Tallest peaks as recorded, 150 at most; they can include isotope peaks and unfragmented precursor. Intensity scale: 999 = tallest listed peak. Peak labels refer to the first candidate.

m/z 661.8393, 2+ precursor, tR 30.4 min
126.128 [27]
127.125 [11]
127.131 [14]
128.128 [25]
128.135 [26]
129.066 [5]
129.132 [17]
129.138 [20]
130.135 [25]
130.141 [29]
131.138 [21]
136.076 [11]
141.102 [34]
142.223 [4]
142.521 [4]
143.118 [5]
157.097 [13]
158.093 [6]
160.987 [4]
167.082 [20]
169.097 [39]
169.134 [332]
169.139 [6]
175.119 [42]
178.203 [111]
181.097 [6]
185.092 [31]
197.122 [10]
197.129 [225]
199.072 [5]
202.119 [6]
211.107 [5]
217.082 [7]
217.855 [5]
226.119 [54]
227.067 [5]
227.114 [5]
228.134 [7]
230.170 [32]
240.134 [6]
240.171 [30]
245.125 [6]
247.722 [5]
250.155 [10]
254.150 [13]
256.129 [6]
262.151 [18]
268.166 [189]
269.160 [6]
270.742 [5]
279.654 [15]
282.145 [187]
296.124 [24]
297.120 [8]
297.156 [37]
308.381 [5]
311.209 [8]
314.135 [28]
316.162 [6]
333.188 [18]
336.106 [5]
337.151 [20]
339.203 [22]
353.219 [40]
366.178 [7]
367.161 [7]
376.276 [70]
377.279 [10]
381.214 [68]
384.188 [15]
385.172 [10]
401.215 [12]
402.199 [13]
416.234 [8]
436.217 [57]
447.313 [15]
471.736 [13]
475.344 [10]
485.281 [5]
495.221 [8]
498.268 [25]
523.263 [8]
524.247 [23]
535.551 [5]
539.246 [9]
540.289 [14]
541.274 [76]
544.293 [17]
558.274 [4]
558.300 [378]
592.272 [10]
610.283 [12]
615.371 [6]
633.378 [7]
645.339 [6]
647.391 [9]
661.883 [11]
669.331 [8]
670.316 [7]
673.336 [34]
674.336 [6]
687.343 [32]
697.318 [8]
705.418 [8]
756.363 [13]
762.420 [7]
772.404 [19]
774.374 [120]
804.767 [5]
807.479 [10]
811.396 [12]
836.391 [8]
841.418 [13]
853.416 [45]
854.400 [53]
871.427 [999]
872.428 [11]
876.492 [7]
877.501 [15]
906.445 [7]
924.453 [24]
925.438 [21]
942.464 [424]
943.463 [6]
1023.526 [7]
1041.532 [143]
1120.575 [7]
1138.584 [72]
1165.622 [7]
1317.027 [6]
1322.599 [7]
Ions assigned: [(175.119, "y1"), (262.151, "y2"), (333.188, "y3"), (558.300, "y5"), (687.343, "y6"), (774.374, "y7"), (871.427, "y8"), (436.217, "y8^2"), (942.464, "y9"), (471.736, "y9^2"), (1041.532, "y10"), (1138.584, "y11"), (185.092, "b2"), (282.145, "b3"), (381.214, "b4"), (158.093, "y1-NH3"), (245.125, "y2-NH3"), (316.162, "y3-NH3"), (540.289, "y5-H2O"), (541.274, "y5-NH3"), (669.331, "y6-H2O"), (670.316, "y6-NH3"), (756.363, "y7-H2O"), (853.416, "y8-H2O"), (854.400, "y8-NH3"), (924.453, "y9-H2O"), (925.438, "y9-NH3"), (1023.526, "y10-H2O"), (1120.575, "y11-H2O"), (167.082, "b2-H2O"), (157.097, "a2"), (254.150, "a3"), (353.219, "a4"), (141.102, "internal AP-CO"), (169.097, "internal AP"), (169.134, "internal PV-CO"), (197.129, "internal PV"), (199.072, "internal SE-H2O"), (217.082, "internal SE"), (226.119, "internal PQ"), (256.129, "internal APS"), (268.166, "internal APV"), (296.124, "internal PSE-H2O"), (297.156, "internal PQA"), (314.135, "internal PSE"), (339.203, "internal APVA"), (384.188, "internal PQAS"), (385.172, "internal APSE"), (539.246, "internal PSEPQ"), (610.283, "internal PSEPQA"), (126.128, "reporter"), (127.125, "reporter"), (127.131, "reporter"), (128.128, "reporter"), (128.135, "reporter"), (129.132, "reporter"), (129.138, "reporter"), (130.135, "reporter"), (130.141, "reporter"), (131.138, "reporter"), (872.428, "y8+i"), (943.463, "y9+i")]
Best match: (+42.01)-AAPVAPSEPQASR, probability 99%
PTMs: acetylation on the N-terminus | Molecular formula: C56H91N17O20 | Theoretical neutral mass: 1321.6626 Da | Share of listed intensity explained: 84% | Bond coverage: 10 of 12 | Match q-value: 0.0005 | Source protein: GPN-loop GTPase 1 (Gpn1, Q8VCE2) | Location: 2-14 | Protein's organism: Mus musculus

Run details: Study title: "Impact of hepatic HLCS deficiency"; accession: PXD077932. Sample source (organism): Mus musculus. Recorded for this sample: run type: fraction series; material: liver; genotype: Hlcs floxed; time: 24 h fasted; tmt mix: eGFP-injected control and iCre-injected Hlcs liver knockout; fraction: 5. Cleavage enzyme: trypsin. MS instrument: Orbitrap Fusion Lumos | fragmentation: HCD.